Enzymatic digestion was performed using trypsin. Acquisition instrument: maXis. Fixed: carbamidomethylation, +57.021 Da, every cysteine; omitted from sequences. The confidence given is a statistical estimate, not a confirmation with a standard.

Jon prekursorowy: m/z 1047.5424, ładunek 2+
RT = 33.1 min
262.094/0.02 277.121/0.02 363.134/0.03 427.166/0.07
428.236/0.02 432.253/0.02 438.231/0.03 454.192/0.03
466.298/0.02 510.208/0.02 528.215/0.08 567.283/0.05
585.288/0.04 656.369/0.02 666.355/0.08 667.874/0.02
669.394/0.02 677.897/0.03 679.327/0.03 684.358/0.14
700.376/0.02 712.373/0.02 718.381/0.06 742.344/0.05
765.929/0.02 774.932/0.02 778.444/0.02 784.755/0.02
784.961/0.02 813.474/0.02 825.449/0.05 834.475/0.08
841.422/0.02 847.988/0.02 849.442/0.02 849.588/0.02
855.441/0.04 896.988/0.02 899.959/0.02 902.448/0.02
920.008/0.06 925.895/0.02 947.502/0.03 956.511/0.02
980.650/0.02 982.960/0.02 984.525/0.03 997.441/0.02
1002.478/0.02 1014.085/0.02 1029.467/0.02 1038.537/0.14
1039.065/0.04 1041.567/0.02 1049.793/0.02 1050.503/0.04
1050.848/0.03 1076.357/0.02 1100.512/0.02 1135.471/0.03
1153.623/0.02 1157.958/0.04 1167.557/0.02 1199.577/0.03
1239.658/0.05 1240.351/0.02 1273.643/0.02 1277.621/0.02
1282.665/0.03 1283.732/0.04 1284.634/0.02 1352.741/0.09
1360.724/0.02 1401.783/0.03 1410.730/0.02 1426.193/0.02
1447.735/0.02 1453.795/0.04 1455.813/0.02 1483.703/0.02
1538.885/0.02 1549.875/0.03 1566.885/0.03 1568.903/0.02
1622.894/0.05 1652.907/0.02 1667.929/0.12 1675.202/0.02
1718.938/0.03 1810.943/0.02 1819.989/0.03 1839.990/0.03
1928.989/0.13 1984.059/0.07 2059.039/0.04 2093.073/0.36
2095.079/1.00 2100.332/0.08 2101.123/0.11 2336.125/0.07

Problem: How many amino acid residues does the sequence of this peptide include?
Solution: 19 amino acid residues.

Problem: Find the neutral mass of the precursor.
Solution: Computed: 2093.070 Da. Method: (m/z − 1.00728) × 2.

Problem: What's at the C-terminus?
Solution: Phenylalanine [F].

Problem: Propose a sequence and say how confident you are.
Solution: ESGPTLVKPTQTLTLTCTF 99%

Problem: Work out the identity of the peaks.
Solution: 427.17 is y3; 528.22 is y4; 742.34 is y6; 855.44 is y7; 1410.73 is y12; 1622.89 is y14; 585.29 is b6; 684.36 is b7; 1239.66 is b12; 1352.74 is b13; 1453.80 is b14; 1566.89 is b15; 1667.93 is b16; 834.48 is b16++; 1928.99 is b18; 510.21 is y4-H2O; 1167.56 is y10-H2O; 454.19 is b5-H2O; 567.28 is b6-H2O; 666.36 is b7-H2O; 667.87 is b13-H2O++; 718.38 is b14-H2O++; 1549.88 is b15-NH3; 774.93 is b15-H2O++; 825.45 is b16-H2O++; 1810.94 is b17-NH3; 1538.89 is a15; 1038.54 is p-H2O++; 363.13 is internal TCT

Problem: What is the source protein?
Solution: Immunoglobulin heavy variable 2-5 (IGHV2-5, P01817), residues 25 to 43.

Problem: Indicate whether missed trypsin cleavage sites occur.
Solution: None present.